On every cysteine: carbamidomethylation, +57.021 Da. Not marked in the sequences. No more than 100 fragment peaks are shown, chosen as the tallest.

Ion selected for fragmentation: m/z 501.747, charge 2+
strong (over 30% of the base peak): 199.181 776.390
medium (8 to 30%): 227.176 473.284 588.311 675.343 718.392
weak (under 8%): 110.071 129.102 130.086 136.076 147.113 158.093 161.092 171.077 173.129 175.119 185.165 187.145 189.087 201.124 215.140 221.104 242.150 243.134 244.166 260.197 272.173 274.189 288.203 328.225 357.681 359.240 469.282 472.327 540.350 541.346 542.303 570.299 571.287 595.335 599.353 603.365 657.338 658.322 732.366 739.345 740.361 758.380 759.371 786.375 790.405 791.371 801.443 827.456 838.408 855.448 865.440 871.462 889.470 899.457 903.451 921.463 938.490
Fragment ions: 175.12 [y1]; 359.24 [y3]; 472.33 [y4]; 603.37 [y5]; 718.39 [y6]; 855.45 [y7]; 158.09 [y1-NH3]; 221.10 [b2-CH4SO]; 110.07 [imm. H]
Top candidate: M[Oxidation]HDMLLAR
Estimated confidence: very likely, 90%
Elemental formula: C41H71N13O12S2
Matched intensity: 10%
Bonds covered: 6 of 7
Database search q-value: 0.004
Precursor neutral mass: 1001.479 Da

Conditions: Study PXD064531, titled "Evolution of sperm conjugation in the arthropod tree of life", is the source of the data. The sample: organism: Cuerna striata; material: spermatostyles (pooled from several males); extract: SDS-PAGE gel slice, in-gel tryptic digest; fraction: gel slice 2. Proteolysis was carried out with trypsin. MS instrument: Orbitrap Fusion Lumos.